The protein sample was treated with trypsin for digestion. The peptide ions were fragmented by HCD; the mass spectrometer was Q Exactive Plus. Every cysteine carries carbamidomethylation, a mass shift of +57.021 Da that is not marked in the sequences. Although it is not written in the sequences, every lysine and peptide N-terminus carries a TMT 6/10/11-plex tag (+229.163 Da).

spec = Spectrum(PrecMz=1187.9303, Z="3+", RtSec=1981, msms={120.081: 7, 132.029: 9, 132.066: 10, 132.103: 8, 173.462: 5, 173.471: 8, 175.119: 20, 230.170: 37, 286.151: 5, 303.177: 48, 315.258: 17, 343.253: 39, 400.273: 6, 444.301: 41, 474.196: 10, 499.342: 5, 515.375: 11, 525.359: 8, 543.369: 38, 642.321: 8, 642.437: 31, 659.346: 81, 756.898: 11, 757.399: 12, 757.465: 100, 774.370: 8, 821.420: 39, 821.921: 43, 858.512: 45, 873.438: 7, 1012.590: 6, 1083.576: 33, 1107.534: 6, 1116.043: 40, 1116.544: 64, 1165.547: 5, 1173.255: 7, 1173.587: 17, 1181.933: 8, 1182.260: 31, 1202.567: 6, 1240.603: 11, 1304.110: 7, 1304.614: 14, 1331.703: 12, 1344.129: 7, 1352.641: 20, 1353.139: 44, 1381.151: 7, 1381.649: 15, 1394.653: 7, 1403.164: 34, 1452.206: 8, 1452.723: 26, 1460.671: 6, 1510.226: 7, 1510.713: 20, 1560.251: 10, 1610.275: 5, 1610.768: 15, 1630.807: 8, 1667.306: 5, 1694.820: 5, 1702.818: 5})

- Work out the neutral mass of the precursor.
  That works out to 3560.769 Da: (m/z − 1.00728) × 3.

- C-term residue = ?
  R (arginine).

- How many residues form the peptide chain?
  29 residues long.

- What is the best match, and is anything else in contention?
  LTVVDTPGFGDFVNNDESWRPIVDNIEQR
Chance of being right: 99%

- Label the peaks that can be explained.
  - F immonium, 120.08
- y1, 175.12
- tag ion, 230.17
- y2-NH3, 286.15
- y2, 303.18
- a1, 315.26
- b1, 343.25
- b2, 444.30
- internal PGFGD, 474.20
- a3, 515.38
- b3-H2O, 525.36
- b3, 543.37
- y5-NH3, 642.32
- b4, 642.44
- y5, 659.35
- y12²⁺, 756.90
- y12²⁺ 13C, 757.40
- b5, 757.47
- y6, 774.37
- y13²⁺, 821.42
- y13²⁺ 13C, 821.92
- b6, 858.51
- y7, 873.44
- b8, 1012.59
- y9, 1083.58
- y18-NH3²⁺, 1107.53
- y18²⁺, 1116.04
- y18²⁺ 13C, 1116.54
- p-H2O³⁺, 1181.93
- p-NH3³⁺, 1182.26
- y22²⁺, 1304.11
- y22²⁺ 13C, 1304.61
- b11, 1331.70
- y23-NH3²⁺, 1344.13
- y23²⁺, 1352.64
- y23²⁺ 13C, 1353.14
- y24-NH3²⁺, 1394.65
- y24²⁺, 1403.16
- y25²⁺, 1460.67
- y28²⁺, 1610.28
- y28²⁺ 13C, 1610.77

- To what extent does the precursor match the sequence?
  The computed m/z is 1187.9319; the error is therefore -1.3 ppm.